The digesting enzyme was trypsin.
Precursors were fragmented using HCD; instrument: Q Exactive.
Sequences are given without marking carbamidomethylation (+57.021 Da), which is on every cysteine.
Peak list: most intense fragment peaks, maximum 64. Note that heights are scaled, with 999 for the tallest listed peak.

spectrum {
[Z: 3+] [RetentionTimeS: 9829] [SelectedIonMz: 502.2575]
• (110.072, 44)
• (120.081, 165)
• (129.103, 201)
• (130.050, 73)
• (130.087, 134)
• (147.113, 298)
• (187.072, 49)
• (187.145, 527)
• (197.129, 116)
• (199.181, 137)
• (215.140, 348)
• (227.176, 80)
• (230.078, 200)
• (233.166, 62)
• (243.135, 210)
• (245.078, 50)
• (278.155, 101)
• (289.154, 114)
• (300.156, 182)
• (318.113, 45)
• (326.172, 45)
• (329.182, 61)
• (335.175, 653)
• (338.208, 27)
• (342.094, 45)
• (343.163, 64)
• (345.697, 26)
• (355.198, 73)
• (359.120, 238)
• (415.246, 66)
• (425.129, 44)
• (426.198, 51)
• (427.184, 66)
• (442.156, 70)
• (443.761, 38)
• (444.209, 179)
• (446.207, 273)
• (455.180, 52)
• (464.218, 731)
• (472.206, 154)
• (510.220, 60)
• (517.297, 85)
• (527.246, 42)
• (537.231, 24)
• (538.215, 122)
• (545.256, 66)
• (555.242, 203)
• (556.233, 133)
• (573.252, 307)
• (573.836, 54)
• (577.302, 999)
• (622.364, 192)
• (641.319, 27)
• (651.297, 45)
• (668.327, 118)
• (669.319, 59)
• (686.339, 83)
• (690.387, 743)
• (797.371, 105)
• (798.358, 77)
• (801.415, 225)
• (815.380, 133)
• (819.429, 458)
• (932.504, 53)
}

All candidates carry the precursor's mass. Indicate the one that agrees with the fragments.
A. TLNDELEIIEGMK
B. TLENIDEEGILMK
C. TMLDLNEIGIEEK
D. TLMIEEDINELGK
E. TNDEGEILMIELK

A, peptide TLNDELEIIEGMK. How many b and y ions match? 15 for A, 8 for B, 1 for C, 2 for D and 1 for E.

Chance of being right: 99%
Ions assigned: y1-H2O = 129.103, y1-NH3 = 130.087, y1 = 147.113, internal EG = 187.072, a2 = 187.145, b2-H2O = 197.129, internal II-CO = 199.181, b2 = 215.140, internal II = 227.176, internal ND = 230.078, internal EL = 243.135, internal DE = 245.078, y2 = 278.155, y5²⁺ = 289.154, internal IEG = 300.156, internal EGM = 318.113, b3 = 329.182, y3 = 335.175, internal LND = 343.163, y6²⁺ = 345.697, internal NDE = 359.120, b4-H2O = 426.198, b4-NH3 = 427.184, b4 = 444.209, y4-H2O = 446.207, y4 = 464.218, internal LNDE = 472.206, a5 = 545.256, b5-H2O = 555.242, b5 = 573.252, y5 = 577.302, b6-H2O = 668.327, b6 = 686.339, y6 = 690.387, b7-H2O = 797.371, b7-NH3 = 798.358, y7-H2O = 801.415, b7 = 815.380, y7 = 819.429